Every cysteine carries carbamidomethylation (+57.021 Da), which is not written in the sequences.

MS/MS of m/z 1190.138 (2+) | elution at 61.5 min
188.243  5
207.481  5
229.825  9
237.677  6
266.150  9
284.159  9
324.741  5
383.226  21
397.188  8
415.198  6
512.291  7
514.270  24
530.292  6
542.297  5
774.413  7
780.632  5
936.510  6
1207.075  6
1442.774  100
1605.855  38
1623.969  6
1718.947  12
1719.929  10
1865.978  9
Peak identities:
y15 1442.774
y16 1605.855
y17 1718.947
y18 1865.978
b4 415.198
b5 514.270
b7 774.413
y11-NH3^2 542.297
b4-H2O 397.188
int. PSV-H2O 266.150
int. PSV 284.159
int. PSVV 383.226
int. PSVVF 530.292
Best hit: MPSVVFLYPSASATLGQVAEAIK, probability 0.60
Observed mass: 2378.261 Da

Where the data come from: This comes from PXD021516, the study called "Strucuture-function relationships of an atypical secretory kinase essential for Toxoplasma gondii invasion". The sample was taken from Toxoplasma gondii GT1. Toxoplasma gondii tachyzoites with the rhoptry kinase RON13 knocked down were compared with parental parasites. RON4 was immunoprecipitated and analysed by mass spectrometry to study the RON complex. The study aims to show how RON13 affects phosphorylation and invasion. RON4 immunoprecipitate run into SDS-PAGE gel, in-gel trypsin digestion, nanoLC (Easy nLC 1000, C18) on Q Exactive Plus Orbitrap. Cleaved with trypsin. Which instrument? Q Exactive Plus.